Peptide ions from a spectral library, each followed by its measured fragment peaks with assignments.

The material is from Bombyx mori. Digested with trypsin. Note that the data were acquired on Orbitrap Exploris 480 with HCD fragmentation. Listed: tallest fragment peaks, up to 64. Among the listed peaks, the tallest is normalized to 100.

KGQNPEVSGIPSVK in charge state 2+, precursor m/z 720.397
157.10:56
159.08:11
167.08:19
168.07:11
185.09:29
186.08:20
203.10:49
204.09:15
213.09:16
213.12:13
231.10:40
235.08:34
240.14:37 int(SGI-H2O)
246.18:20 y2
258.15:59 int(SGI)
266.15:14 int(PSV-H2O)
276.16:31
277.09:10
284.16:10 int(PSV)
306.11:28
314.18:13 b3
346.11:13
366.18:12
369.18:14
378.13:11
383.21:11
387.19:19
399.13:11
405.19:15
411.20:20 b4-NH3
417.14:14
430.27:100 y4
518.29:17
569.31:17
575.78:13
618.81:55
641.31:12
647.33:18
684.82:44
687.41:15 y7
734.36:24
753.40:12 b7
769.87:16
775.43:12
813.39:28
854.91:14
868.46:28
886.91:15
889.47:11
897.45:31 b9
976.49:20
982.53:16 a10
1010.53:73 b10
1012.57:46 y10
1063.53:34
1150.56:59
1194.61:12 b12
1236.61:72
1281.60:24
1311.70:11 y13
1350.63:10
1351.63:11
1368.64:76
1467.71:21
Match confidence: 99%